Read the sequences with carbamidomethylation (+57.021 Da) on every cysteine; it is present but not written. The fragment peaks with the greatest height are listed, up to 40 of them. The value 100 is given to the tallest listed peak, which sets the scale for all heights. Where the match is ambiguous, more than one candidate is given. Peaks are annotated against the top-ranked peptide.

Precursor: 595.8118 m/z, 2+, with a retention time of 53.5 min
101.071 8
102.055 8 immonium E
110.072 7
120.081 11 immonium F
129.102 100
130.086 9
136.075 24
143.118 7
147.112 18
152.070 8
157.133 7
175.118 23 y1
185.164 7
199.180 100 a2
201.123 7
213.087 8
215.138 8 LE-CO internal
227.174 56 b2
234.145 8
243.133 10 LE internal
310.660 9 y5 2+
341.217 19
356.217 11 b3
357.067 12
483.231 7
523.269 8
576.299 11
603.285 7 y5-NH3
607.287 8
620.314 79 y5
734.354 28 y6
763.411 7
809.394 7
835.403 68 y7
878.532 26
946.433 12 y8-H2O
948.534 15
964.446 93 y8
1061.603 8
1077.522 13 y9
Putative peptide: LLETNPNSFR
Estimated confidence: 99%
Precursor mass error: -0.1 ppm; From protein: magnesium chelatase (AXG93_2210s1010, A0A176VWT1); Organism: Marchantia polymorpha

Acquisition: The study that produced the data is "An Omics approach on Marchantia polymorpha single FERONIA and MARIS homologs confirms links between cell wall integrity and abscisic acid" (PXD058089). In terms of species, the sample is from Marchantia polymorpha. The sample: run type: fraction series; material: thallus with rhizoids; pooled conditions: Tak-1, Tak-2, Mpfer-1, Mpmri-1; extract: strong cation exchange fractionation; fraction: SCX fraction 8. Digestion protease: trypsin. Instrument used: Q Exactive Plus. Fragmentation used: HCD.